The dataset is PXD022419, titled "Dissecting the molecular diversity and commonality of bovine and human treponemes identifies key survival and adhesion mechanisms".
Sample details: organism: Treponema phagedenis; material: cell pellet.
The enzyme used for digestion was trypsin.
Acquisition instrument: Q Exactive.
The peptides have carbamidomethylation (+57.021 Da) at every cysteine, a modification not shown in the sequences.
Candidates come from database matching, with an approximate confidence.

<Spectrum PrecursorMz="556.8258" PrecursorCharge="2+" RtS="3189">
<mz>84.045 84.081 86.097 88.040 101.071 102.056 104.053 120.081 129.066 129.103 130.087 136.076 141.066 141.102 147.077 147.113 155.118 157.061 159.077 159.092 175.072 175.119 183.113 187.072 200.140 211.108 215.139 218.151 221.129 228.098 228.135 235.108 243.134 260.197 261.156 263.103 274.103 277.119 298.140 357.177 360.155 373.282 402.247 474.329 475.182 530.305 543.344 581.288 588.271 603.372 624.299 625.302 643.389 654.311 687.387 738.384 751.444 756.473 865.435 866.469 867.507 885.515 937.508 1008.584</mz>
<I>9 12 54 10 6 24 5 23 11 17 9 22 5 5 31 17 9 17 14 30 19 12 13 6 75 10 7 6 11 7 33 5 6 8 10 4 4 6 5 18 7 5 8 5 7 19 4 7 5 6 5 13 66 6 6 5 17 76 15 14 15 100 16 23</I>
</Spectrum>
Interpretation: NLEILQNIR - 0.99
Mods: none
Chemical formula: C48H85N15O15
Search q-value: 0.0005
Protein match: DNA mismatch repair protein MutS (mutS, A0A0B7GVD8)
Position in protein: 285-293
Measured neutral mass: 1111.637 Da
Residues the ladder does not order: N1-L2, N7-I8
Identified fragments:
- 885.515: y(7)
- 756.473: y(6)
- 200.140: a(2)
- 643.389: y(5)
- 86.097: imm L/I
- 228.135: b(2)
- 102.056: imm E
- 530.305: y(4)
- 357.177: b(3)
- 867.507: y(7)-H2O
- 175.119: y(1)
- 211.108: b(2)-NH3
- 84.045: imm E-H2O
- 402.247: y(3)
- 215.139: LE-CO internal
- 101.071: imm Q
- 243.134: LE internal